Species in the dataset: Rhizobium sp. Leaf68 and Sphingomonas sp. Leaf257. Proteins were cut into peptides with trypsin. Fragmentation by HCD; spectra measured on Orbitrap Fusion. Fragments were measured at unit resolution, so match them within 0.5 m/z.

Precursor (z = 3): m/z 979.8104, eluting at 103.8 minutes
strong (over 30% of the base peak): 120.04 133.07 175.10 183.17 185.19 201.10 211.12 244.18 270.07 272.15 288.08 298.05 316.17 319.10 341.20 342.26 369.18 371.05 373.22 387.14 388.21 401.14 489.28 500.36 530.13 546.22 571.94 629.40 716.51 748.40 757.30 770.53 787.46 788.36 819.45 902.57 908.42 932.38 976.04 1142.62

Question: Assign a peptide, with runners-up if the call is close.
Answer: VDTALEQMVFAEAGSVM(ox)PLLASDAYHR (0.95)

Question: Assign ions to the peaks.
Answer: 120.04 [imm. F], 175.10 [y1], 288.08 [a3], 316.17 [b3], 387.14 [b4], 500.36 [b5], 546.22 [y4], 629.40 [b6], 748.40 [y6], 757.30 [b7], 770.53 [y21^3], 819.45 [y7], 902.57 [y17^2], 932.38 [y8], 976.04 [y18^2], 1142.62 [y10]

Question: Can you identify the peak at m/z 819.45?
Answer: m/z 819.45 represents y7, namely the last 7 residues (ASDAYHR), charge 1+.

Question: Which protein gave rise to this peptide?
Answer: Deoxyhypusine synthase-like protein (HKX05_01245, A0A147J7C0, Sphingomonas sanguinis), residues 308 to 334 (other genes whose proteins hold it: 3).